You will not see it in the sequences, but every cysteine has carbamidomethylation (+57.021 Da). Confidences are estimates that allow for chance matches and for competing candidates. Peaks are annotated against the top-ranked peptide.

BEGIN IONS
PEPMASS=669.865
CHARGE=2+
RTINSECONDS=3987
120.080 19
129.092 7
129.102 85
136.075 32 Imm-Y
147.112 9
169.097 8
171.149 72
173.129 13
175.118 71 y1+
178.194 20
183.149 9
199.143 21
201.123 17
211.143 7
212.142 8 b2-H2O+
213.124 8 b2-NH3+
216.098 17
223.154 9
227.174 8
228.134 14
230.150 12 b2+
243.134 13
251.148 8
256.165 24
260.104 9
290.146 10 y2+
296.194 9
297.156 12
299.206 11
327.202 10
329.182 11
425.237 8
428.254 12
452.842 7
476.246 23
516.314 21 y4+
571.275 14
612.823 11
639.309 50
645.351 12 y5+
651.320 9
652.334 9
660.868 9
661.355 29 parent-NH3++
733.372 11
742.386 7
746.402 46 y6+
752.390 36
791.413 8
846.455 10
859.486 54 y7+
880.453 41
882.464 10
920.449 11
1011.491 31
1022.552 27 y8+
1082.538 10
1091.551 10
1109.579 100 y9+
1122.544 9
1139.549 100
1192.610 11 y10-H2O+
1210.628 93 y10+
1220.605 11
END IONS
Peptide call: KTSYLTELIDR
Match probability: 0.99
Modifications: none; Formula: C59H99N15O20; Monoisotopic mass: 1337.7191 Da; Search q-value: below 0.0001; Precursor neutral mass: 1337.715 Da
Probable second peptide in the scan: VVGAMQLYSVDR, 2+, precursor 669.35. Ions: b2+ 199.143, b3+ 256.165, b4+ 327.202, y4+ 476.246, y5+ 639.309, y6+ 752.390, y7+ 880.453, y8+ 1011.491, y10+ 1139.549

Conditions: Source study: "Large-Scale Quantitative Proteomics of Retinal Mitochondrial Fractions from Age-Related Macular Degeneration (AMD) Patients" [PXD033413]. The sample was sourced from Homo sapiens. The sample: material: retinal pigment epithelium, organelle-enriched fraction; clinical group: early AMD (Minnesota Grading System stage 2). Digest: trypsin. Spectrometer: Orbitrap Fusion Lumos.